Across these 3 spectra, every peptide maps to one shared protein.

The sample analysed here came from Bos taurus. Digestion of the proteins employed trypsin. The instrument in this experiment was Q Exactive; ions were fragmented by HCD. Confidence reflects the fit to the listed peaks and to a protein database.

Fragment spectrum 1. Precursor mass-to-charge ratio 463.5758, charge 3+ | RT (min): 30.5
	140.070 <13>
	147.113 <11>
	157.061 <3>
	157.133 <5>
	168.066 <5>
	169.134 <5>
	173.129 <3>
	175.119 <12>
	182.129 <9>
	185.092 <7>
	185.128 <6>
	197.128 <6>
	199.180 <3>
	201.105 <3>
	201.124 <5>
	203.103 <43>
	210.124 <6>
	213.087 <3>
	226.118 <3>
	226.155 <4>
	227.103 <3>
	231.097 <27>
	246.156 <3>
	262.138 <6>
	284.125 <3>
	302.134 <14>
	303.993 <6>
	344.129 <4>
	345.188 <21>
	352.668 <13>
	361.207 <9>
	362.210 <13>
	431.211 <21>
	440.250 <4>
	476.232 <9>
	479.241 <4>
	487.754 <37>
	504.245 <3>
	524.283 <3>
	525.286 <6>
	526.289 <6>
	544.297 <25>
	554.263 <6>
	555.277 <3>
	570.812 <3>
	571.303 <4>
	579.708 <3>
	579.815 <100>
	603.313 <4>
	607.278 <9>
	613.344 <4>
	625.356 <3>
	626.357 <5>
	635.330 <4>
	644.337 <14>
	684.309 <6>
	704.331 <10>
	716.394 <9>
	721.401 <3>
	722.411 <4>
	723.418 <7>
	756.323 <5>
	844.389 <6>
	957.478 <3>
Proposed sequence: TEALLGDEQTRR
Reliability: high
Peaks accounted for: 579.815 (y10(2+)) | 203.103 (a2) | 487.754 (y8(2+)) | 231.097 (b2) | 544.297 (y9(2+)) | 431.211 (y7(2+)) | 345.188 (y5(2+)) | 302.134 (b3) | 644.337 (y11(2+)) | 175.119 (y1) | 844.389 (y7-17) | 185.128 (AL internal) | 157.133 (AL-28 internal) | 479.241 (y8-17(2+)) | 635.330 (y11-18(2+)) | 571.303 (y10-17(2+)) | 284.125 (b3-18) | 213.087 (b2-18) | 570.812 (y10-18(2+)) | 957.478 (y8-17)

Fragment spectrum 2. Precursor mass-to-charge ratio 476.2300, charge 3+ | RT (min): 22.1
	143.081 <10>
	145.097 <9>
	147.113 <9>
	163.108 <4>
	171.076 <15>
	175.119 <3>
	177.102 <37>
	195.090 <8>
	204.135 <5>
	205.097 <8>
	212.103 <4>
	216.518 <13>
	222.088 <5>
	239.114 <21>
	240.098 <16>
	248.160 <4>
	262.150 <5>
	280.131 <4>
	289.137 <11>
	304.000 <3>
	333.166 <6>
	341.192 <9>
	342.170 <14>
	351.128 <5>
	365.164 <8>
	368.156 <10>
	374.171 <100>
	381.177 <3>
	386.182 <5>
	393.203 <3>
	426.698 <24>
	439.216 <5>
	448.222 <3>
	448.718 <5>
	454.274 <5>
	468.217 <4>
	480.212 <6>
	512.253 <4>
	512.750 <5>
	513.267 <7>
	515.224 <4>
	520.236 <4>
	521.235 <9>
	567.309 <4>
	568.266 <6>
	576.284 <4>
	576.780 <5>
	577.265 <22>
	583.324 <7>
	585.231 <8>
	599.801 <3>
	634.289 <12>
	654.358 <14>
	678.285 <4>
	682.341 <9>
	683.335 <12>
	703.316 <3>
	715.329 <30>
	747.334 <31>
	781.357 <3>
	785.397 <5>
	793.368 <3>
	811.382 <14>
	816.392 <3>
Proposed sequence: EQQQQMAELHGK
Reliability: high
Peaks accounted for: 240.098 (b2-18) | 654.358 (y6) | 368.156 (b3-18) | 341.192 (y3) | 147.113 (y1) | 583.324 (y5) | 785.397 (y7) | 576.780 (y10-17(2+)) | 512.750 (y9-17(2+)) | 204.135 (y2) | 448.718 (y8-17(2+)) | 454.274 (y4) | 576.284 (y10-18(2+)) | 512.253 (y9-18(2+)) | 448.222 (y8-18(2+)) | 393.203 (y7(2+))

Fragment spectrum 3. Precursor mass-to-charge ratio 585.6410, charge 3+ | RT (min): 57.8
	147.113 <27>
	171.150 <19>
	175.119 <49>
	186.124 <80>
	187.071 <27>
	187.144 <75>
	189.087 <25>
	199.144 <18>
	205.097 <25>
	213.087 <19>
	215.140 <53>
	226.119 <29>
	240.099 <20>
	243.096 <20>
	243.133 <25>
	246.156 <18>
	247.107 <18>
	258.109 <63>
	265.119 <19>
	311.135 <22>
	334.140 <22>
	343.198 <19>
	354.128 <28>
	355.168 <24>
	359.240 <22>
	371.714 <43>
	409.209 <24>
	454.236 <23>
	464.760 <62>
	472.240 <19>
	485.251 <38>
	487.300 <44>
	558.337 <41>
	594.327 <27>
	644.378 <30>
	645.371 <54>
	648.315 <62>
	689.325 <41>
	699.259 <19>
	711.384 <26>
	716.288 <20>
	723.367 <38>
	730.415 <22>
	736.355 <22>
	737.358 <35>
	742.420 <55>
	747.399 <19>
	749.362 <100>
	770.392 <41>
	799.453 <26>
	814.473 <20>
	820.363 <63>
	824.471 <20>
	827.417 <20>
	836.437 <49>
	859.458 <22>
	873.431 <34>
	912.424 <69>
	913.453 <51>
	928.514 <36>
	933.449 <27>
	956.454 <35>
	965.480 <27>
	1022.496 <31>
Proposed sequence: TLQEQLENGPSAQLAR
Reliability: high
Peaks accounted for: 187.144 (a2) | 742.420 (y7) | 645.371 (y6) | 215.140 (b2) | 175.119 (y1) | 487.300 (y4) | 371.714 (y7(2+)) | 558.337 (y5) | 454.236 (b4-18) | 359.240 (y3) | 343.198 (b3) | 472.240 (b4) | 246.156 (y2)
Probable second peptide in the scan: AGEYTYYFR [z=2] - 258.109 (b3) | 485.251 (y3) | 648.315 (y4) | 749.362 (y5) | 912.424 (y6)

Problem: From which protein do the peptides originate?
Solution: Ribosome binding protein 1 (RRBP1, F1MDC1).